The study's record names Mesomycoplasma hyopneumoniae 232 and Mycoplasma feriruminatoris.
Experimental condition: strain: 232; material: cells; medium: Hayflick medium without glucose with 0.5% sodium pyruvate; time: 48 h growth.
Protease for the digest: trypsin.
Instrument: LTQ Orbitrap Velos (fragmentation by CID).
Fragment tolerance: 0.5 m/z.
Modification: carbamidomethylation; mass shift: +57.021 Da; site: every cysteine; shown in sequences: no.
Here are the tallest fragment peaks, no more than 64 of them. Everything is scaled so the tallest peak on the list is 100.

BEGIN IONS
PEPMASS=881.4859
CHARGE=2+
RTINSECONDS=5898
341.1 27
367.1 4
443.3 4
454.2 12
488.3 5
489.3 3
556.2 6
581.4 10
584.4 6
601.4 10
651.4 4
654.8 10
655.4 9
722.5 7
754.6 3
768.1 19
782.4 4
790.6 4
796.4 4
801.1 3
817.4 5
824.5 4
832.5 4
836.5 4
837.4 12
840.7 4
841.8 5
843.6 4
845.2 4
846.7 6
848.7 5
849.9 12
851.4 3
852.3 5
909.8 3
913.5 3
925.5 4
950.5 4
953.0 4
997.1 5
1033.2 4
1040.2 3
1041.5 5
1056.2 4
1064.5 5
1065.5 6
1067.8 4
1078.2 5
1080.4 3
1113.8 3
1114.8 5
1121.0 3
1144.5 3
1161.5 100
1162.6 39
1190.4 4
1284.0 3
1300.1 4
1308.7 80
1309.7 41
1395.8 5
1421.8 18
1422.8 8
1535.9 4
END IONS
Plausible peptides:
- NILIFPNLDAGNIGYK (prob. 0.99)
Calculated monoisotopic mass: 1760.9461 Da; Precursor mass error: +6.3 ppm; Matched intensity: 70%; Cleavages seen: 11 of 15; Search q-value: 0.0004
Annotation: 341.1 -> b3+ | 367.1 -> y3+ | 454.2 -> b4+ | 581.4 -> y11++ | 584.4 -> b5-NH3+ | 601.4 -> b5+ | 651.4 -> y6+ | 654.8 -> y12++ | 722.5 -> y7+ | 768.1 -> y14++ | 824.5 -> y15++ | 837.4 -> y8+ | 925.5 -> b8+ | 950.5 -> y9+ | 1064.5 -> y10+ | 1144.5 -> y11-NH3+ | 1161.5 -> y11+ | 1162.6 -> y11+ iso1 | 1308.7 -> y12+ | 1309.7 -> y12+ iso1 | 1395.8 -> b13+ | 1421.8 -> y13+ | 1422.8 -> y13+ iso1